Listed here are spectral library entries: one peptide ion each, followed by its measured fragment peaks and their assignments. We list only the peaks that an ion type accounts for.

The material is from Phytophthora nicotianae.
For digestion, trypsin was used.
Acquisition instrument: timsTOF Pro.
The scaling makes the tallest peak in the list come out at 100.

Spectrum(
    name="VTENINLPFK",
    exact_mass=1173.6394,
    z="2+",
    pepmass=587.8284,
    moz=np.array([294.181,391.227,455.264,504.319,557.295,618.359,671.337,731.436,845.495,974.533,1057.567,1075.574]),
    relInt=np.array([5,20,6,10,9,23,8,20,49,67,10,100]),
    ann=["y2","y3","internal-NINL","y4","b5","y5","b6","y6","y7","y8","y9-H2O","y9"]
)
Posterior probability: 99%

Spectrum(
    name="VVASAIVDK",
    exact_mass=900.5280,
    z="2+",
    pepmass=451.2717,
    moz=np.array([343.198,361.211,442.265,474.292,545.331,632.363,685.397,703.402,802.467]),
    relInt=np.array([3,3,3,3,6,17,4,100,23]),
    ann=["y3-H2O","y3","parent-H2O^2","y4","y5","y6","y7-H2O","y7","y8"]
)
Posterior probability: 99%